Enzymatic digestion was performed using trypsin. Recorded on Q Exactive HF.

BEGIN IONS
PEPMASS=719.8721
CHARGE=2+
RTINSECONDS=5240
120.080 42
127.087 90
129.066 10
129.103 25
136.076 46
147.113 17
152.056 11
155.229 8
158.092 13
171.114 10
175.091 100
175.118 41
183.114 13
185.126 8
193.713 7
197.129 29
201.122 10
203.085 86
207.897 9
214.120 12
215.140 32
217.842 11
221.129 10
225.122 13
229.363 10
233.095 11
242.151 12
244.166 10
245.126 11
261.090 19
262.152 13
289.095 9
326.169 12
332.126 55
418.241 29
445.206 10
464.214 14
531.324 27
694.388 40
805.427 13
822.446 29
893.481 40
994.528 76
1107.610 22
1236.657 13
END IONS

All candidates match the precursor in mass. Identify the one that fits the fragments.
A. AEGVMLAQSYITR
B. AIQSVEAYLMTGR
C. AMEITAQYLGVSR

Result: C, AMEITAQYLGVSR. Number of matched b and y ions: 1 for A, 2 for B and 13 for C.

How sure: very high
Ions assigned:
mz,ion
175.118,y(1)
262.152,y(2)
418.241,y(4)
531.324,y(5)
694.388,y(6)
822.446,y(7)
893.481,y(8)
994.528,y(9)
1107.610,y(10)
1236.657,y(11)
203.085,b(2)
332.126,b(3)
445.206,b(4)
158.092,y(1)-NH3
245.126,y(2)-NH3
805.427,y(7)-NH3
175.091,a(2)
171.114,LG internal
197.129,IT-H2O internal
215.140,IT internal
233.095,ME-CO internal
261.090,ME internal
464.214,TAQY internal
136.076,imm. Y